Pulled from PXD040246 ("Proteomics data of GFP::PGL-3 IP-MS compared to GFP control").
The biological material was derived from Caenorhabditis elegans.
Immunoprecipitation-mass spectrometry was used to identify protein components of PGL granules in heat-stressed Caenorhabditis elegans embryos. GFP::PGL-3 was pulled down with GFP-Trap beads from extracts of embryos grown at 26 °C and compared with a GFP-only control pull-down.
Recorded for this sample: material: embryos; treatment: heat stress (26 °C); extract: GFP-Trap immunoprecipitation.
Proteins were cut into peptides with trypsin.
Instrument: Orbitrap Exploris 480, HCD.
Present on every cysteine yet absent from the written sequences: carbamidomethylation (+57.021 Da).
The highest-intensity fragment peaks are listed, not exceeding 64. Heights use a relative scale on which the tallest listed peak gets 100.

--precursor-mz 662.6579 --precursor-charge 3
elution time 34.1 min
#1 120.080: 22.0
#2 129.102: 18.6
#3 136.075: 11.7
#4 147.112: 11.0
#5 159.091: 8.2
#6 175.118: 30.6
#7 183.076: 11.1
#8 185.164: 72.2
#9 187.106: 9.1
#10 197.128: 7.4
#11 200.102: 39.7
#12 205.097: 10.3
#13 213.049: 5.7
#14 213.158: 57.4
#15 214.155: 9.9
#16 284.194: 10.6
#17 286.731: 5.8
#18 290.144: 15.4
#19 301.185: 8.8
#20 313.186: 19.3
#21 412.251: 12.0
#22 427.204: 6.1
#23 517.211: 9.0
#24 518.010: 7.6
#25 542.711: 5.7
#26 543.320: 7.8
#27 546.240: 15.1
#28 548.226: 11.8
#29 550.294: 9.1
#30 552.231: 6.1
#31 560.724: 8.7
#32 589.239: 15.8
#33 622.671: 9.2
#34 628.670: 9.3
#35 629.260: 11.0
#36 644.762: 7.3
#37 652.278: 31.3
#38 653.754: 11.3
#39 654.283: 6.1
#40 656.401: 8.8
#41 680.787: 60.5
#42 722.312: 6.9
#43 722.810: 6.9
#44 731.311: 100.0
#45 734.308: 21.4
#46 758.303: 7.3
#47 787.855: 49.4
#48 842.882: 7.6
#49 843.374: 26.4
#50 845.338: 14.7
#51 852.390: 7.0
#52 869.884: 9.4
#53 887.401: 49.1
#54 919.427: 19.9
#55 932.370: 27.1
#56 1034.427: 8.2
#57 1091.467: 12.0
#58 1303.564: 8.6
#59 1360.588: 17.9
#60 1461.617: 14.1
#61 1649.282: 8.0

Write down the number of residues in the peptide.
It contains 18 residues.

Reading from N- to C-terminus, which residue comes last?
Arginine, i.e. R.

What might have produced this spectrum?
{"VLAQITGPDGDGKWEEDR": "99%"}

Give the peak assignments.
- 175.118: y1
- 290.144: y2
- 548.226: y4
- 734.308: y5
- 919.427: y7
- 1091.467: y9
- 546.240: y9^2
- 1303.564: y11
- 652.278: y11^2
- 680.787: y12^2
- 1461.617: y13
- 731.311: y13^2
- 787.855: y14^2
- 887.401: y16^2
- 213.158: b2
- 284.194: b3
- 412.251: b4
- 722.312: y13-H2O^2
- 842.882: y15-H2O^2
- 843.374: y15-NH3^2
- 185.164: a2
- 200.102: int. AQ
- 313.186: int. LAQ
- 159.091: immonium W
- 722.810: y13-H2O^2 13C

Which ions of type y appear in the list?
y1, y2, y4, y5, y7, y9, y11, y12, y13, y14 and y16.